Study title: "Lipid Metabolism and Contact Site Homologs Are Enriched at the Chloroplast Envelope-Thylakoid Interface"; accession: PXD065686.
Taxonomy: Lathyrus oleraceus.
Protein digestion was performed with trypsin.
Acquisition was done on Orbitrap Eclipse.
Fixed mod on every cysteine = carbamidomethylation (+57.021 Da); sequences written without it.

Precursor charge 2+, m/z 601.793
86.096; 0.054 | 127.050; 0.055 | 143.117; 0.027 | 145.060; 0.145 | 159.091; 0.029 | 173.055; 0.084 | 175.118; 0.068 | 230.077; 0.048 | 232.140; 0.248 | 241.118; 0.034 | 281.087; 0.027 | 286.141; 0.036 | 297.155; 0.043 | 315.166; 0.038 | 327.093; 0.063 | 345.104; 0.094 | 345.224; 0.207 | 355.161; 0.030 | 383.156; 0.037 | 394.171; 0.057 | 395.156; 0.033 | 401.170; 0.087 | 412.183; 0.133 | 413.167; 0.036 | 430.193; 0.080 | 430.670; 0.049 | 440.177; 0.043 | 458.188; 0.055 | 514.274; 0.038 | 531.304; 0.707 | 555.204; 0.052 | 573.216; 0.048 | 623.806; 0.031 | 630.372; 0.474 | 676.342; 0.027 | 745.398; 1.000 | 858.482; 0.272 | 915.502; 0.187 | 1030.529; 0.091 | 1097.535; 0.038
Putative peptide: DGN[Deamidated]GLDVWLGR 99%
Chemical formula: C52H79N15O18; Calculated mass: 1201.5728 Da; Explained intensity: 84%; Backbone bonds with an ion: 9 of 10; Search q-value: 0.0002; Taxon: Pisum sativum; Measured neutral mass: 1201.571 Da; Stretches of unproven order: D1-G2
Fragment matches: [(175.118, "y(1)"), (232.140, "y(2)"), (345.224, "y(3)"), (531.304, "y(4)"), (630.372, "y(5)"), (745.398, "y(6)"), (858.482, "y(7)"), (915.502, "y(8)"), (1030.529, "y(9)"), (173.055, "b(2)"), (345.104, "b(4)"), (458.188, "b(5)"), (573.216, "b(6)"), (514.274, "y(4)-NH3"), (327.093, "b(4)-H2O"), (440.177, "b(5)-H2O"), (555.204, "b(6)-H2O"), (145.060, "a(2)"), (430.193, "a(5)"), (230.077, "internal GN[Deamidated]G"), (286.141, "internal N[Deamidated]GL"), (86.096, "Imm-L/I"), (159.091, "Imm-W")]